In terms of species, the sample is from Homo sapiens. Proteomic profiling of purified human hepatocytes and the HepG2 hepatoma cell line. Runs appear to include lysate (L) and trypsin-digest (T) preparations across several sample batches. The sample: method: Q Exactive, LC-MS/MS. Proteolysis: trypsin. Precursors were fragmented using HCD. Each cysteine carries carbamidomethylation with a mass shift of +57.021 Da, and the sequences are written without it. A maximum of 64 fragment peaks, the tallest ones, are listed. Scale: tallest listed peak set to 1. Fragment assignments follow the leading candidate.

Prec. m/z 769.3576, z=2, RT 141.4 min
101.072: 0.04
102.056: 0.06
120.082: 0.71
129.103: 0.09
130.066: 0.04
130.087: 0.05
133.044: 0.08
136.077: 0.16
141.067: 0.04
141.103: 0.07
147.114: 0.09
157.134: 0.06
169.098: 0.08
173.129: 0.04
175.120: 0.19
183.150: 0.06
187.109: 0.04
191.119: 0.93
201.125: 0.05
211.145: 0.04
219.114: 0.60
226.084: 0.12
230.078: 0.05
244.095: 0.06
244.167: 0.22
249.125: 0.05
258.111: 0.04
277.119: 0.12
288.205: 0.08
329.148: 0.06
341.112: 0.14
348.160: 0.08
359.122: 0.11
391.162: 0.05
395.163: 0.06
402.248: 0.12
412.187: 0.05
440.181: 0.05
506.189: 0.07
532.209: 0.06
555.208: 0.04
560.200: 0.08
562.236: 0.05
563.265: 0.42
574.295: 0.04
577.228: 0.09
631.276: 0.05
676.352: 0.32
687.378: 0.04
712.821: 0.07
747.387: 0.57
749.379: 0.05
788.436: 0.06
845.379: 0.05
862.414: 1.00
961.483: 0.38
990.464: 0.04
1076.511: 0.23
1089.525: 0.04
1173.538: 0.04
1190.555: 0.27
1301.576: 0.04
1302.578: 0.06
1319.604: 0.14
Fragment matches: 175.12 -> y1; 288.21 -> y2; 563.27 -> y4; 676.35 -> y5; 747.39 -> y6; 862.41 -> y7; 961.48 -> y8; 1076.51 -> y9; 1190.56 -> y10; 1319.60 -> y11; 219.11 -> b2; 348.16 -> b3; 577.23 -> b5; 1173.54 -> y10-NH3; 1301.58 -> y11-H2O; 1302.58 -> y11-NH3; 560.20 -> b5-NH3; 191.12 -> a2; 226.08 -> EN-H2O internal; 230.08 -> ND internal; 244.10 -> EN internal; 249.13 -> FE-CO internal; 277.12 -> FE internal; 329.15 -> NDV internal; 341.11 -> END-H2O internal; 359.12 -> END internal; 391.16 -> FEN internal; 506.19 -> FEND internal; 102.06 -> E immonium; 120.08 -> F immonium; 133.04 -> C(cam) immonium
Putative peptide: AFENDVDALCN[Deamidated]LR (99%)
Mods: deamidation on N11
Chemical formula: C64H100N18O24S
Monoisotopic mass: 1536.6879 Da
Precursor mass error: +8.3 ppm
Intensity explained: 78%
Backbone bonds with an ion: 10 of 12
From protein: Propionyl-CoA carboxylase beta chain, mitochondrial (PCCB, P05166)
Position in protein: 260-272
Observed mass: 1536.701 Da
Order not shown by the fragments: A1-F2, C10-N11